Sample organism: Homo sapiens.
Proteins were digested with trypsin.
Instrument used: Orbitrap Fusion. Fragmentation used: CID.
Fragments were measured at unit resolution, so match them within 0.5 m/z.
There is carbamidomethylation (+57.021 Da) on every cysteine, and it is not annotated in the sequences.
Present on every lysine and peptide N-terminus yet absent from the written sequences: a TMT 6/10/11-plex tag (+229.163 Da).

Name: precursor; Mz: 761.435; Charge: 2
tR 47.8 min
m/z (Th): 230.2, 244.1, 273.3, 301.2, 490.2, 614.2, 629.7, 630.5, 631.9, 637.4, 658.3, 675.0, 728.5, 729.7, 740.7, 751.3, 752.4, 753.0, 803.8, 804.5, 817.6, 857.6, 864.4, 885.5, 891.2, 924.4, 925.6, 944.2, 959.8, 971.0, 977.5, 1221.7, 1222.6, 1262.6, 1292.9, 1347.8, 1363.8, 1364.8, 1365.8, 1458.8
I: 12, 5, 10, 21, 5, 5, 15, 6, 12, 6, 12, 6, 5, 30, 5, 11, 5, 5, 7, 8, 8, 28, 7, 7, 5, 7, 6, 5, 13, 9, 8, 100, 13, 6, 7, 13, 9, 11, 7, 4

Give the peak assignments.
[(490.2, "y4+"), (637.4, "y5+"), (751.3, "y6+"), (864.4, "y7+"), (977.5, "y8+"), (1221.7, "y10+"), (301.2, "b1+"), (658.3, "b4+"), (885.5, "b6+"), (1347.8, "b10+"), (273.3, "a1+"), (857.6, "a6+"), (1222.6, "y10+ isotope")]

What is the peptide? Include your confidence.
APFLLNFSVER 99%

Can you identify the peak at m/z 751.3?
The annotation at m/z 751.3 is y6+, which stands for the last 6 residues (NFSVER), charge 1+.